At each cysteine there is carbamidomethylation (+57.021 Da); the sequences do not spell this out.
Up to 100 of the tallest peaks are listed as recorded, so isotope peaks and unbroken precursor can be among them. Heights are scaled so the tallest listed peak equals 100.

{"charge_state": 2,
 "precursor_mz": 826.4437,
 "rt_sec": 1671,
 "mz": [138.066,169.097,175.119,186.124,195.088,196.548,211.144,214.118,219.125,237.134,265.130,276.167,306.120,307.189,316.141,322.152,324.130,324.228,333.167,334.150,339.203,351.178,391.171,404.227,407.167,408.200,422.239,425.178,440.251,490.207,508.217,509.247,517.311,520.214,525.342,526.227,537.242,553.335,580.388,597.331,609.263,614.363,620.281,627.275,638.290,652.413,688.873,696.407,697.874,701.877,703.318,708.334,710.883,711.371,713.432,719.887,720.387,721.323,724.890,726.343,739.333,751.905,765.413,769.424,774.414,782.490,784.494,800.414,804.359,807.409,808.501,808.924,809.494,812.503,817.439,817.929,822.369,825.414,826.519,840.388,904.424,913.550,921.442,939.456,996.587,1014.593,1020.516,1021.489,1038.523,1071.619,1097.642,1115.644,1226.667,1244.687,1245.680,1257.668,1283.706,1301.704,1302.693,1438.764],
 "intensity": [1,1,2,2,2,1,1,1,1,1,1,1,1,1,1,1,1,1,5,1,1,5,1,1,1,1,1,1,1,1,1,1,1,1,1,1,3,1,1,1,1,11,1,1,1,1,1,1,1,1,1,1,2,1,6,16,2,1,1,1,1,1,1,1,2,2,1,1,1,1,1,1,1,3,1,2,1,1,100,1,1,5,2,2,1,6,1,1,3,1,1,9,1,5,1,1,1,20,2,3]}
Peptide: NVHGETTTVVPLQTR
ID confidence: near certain, 99%
Other possibilities: nothing close
Mods: none
Formula: C70H118N22O24
Calculated monoisotopic mass: 1650.8689 Da
Cleavages seen: 14 of 14
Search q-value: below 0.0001
From protein: assimilatory sulfite reductase (NADPH) (SMACR_00661, A0A8S8ZWQ2)
Location: 54-68
Organism: Sordaria macrospora
Measured neutral mass: 1650.873 Da
Identified fragments: y12 at 1301.70 | y13++ at 719.89 | y5 at 614.36 | y10 at 1115.64 | y6 at 713.43 | y9 at 1014.59 | b3 at 351.18 | b3-H2O at 333.17 | y11 at 1244.69 | y8 at 913.55 | y7 at 812.50 | b10 at 1038.52 | y13 at 1438.76 | b5 at 537.24 | y13-H2O++ at 710.88 | y1 at 175.12 | int HG at 195.09 | parent-NH3++ at 817.93 | b9-H2O at 921.44 | b9 at 939.46 | a2 at 186.12 | y13++ 13C at 720.39 | int HGE at 324.13 | b4 at 408.20 | parent-H2O++ at 817.44 | b6 at 638.29 | y5-NH3 at 597.33 | y12-H2O at 1283.71 | int PLQT at 440.25 | b8-H2O at 822.37 | b3-NH3 at 334.15 | int HGE-H2O at 306.12 | y14++ at 769.42 | int HGET at 425.18 | b6-H2O at 620.28 | b7-H2O at 721.32 | b10-NH3 at 1021.49 | b8 at 840.39 | y11-H2O at 1226.67 | y3 at 404.23 | a5 at 509.25 | b5-NH3 at 520.21 | y2 at 276.17 | int VH at 237.13 | y11 13C at 1245.68 | b7 at 739.33 | b10-H2O at 1020.52 | y10-H2O at 1097.64 | y13-NH3++ at 711.37 | int PLQ at 339.20 | b2 at 214.12 | int PL at 211.14 | y4 at 517.31 | y9-H2O at 996.59 | y6-NH3 at 696.41 | b4-NH3 at 391.17

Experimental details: Species of origin: Sordaria macrospora. Sample conditions: strain: R19027 (wild type); genotype: wild type; genome: PRJNA391581; material: mycelium; time: 7 days; medium: BMM liquid medium; method: trypsin digestion, pH 8. Digestion was done with trypsin.